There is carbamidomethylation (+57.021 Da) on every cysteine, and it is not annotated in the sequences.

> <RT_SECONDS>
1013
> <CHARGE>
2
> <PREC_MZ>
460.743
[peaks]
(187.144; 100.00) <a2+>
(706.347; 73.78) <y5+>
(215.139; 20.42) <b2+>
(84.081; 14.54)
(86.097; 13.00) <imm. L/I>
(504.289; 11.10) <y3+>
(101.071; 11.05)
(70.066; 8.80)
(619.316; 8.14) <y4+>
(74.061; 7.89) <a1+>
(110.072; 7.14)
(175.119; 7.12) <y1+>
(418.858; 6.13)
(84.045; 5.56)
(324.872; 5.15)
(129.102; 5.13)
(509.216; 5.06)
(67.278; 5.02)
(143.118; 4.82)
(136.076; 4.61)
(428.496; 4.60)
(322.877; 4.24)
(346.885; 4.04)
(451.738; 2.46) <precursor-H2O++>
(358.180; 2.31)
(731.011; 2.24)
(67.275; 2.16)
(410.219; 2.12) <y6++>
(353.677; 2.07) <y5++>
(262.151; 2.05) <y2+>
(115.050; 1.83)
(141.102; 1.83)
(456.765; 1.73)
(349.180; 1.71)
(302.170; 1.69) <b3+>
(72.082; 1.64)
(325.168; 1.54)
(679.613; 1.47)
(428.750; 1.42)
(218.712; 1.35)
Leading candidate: TLSDK(+114.04)SR
Match probability: 99%
Monoisotopic mass: 919.4723 Da
Matched intensity: 68%
Cleavages seen: 6 of 6
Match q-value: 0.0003
Protein: Dysbindin (Dtnbp1, Q91WZ8)
Taxon: Mus musculus

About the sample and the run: Sampled organism(s): Mus musculus. Sample details: material: macrophages; treatment: interleukin-4; extract: K-ε-GG ubiquitin remnant peptide enrichment. Peptides were produced with trypsin as the protease. Acquisition: HCD on Q Exactive.